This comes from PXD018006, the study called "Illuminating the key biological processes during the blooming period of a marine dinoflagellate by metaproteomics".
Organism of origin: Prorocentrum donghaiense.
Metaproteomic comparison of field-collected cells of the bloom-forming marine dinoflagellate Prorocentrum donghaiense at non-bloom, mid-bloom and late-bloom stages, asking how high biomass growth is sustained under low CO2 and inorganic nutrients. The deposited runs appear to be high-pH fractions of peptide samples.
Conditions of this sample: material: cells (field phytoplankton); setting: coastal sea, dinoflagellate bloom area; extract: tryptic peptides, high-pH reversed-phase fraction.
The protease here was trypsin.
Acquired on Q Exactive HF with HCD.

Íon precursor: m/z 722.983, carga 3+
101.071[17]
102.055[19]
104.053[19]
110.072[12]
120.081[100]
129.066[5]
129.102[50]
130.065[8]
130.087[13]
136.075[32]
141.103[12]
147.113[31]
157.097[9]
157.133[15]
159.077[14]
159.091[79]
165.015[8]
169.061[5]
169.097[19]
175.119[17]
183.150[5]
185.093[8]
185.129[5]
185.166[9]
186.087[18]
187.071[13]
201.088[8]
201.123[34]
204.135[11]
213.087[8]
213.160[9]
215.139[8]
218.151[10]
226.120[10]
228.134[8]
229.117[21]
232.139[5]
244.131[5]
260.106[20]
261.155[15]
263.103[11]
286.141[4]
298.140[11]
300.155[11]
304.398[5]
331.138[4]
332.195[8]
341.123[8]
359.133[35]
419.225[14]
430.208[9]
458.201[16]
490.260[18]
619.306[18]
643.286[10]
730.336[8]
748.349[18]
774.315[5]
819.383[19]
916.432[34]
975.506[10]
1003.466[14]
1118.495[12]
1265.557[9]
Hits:
1. N[+0.9840]GWVGQMQFDSPAEEASANK: 98%
Formula: C92H135N25O34S; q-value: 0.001; Protein match: PS II complex 12 kDa extrinsic protein (PCOR1329_LOCUS85511, A0ABN9YKF7)
What each peak is:
m/z 120.081: immonium F
m/z 159.091: immonium W
m/z 129.102: y1-H2O
m/z 359.133: b3
m/z 916.432: y9
m/z 147.113: y1
m/z 260.106: int(QM)
m/z 169.097: int(PA)
m/z 819.383: y8
m/z 104.053: immonium M
m/z 102.055: immonium E
m/z 748.349: y7
m/z 490.260: y5
m/z 619.306: y6
m/z 186.087: int(GQ)
m/z 101.071: immonium Q
m/z 458.201: b4
m/z 261.155: y2
m/z 419.225: y4
m/z 1003.466: y10
m/z 159.077: int(AS)
m/z 130.087: y1-NH3
m/z 141.103: int(PA-CO)
m/z 1118.495: y11
m/z 298.140: int(PAE)
m/z 263.103: int(FD)
m/z 643.286: b6
m/z 157.097: int(VG)
m/z 430.208: a4
m/z 1265.557: y12
m/z 201.088: int(AE)
m/z 341.123: b3-H2O
m/z 332.195: y3
m/z 185.093: int(SP)
m/z 730.336: y7-H2O
m/z 774.315: b7
m/z 244.131: y2-NH3
m/z 331.138: a3